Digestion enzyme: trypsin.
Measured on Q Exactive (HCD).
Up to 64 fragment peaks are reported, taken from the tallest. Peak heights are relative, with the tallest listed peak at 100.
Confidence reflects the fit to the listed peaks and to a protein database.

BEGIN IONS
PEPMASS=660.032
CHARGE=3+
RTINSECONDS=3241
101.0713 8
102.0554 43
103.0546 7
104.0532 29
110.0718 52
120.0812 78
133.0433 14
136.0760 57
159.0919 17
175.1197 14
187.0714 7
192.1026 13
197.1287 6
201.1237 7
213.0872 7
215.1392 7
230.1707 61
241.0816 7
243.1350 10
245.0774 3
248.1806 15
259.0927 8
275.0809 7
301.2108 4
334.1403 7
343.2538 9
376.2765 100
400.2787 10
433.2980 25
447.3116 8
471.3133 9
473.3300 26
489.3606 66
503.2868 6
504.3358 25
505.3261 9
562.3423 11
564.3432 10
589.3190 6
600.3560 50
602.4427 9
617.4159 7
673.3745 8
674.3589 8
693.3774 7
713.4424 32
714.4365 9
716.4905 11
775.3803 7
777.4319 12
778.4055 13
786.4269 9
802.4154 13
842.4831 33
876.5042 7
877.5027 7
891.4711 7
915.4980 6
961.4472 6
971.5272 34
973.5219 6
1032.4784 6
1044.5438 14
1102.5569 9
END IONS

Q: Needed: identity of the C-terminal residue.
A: It is lysine (K).

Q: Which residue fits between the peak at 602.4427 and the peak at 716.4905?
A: Peak-to-peak difference 114.0478; matches asparagine (N), residue mass 114.0429.

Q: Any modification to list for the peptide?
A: Yes, the peptide bears a TMT 6/10/11-plex tag on the N-terminus, carbamidomethylation on C9 and a TMT 6/10/11-plex tag on K13.

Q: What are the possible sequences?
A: [+229.1629]-AVAEIEEMC[+57.0215]NILK[+229.1629]
Est. probability: 99%

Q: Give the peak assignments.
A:
| m/z | ion |
|---|---|
| 102.0554 | E immonium |
| 104.0532 | M immonium |
| 133.0433 | C(cam) immonium |
| 230.1707 | whole tag |
| 301.2108 | b(1) |
| 376.2765 | y(1) |
| 400.2787 | b(2) |
| 471.3133 | b(3) |
| 489.3606 | y(2) |
| 600.3560 | b(4) |
| 602.4427 | y(3) |
| 713.4424 | b(5) |
| 716.4905 | y(4) |
| 842.4831 | b(6) |
| 971.5272 | b(7) |
| 1102.5569 | b(8) |

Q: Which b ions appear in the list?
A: b1, b2, b3, b4, b5, b6, b7 and b8.

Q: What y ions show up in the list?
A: y1, y2, y3 and y4.

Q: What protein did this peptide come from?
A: Glycine amidinotransferase, mitochondrial (GATM, P50440), residues 123 to 135.

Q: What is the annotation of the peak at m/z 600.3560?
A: m/z 600.3560 represents b(4), namely the first 4 residues (AVAE), charge 1+.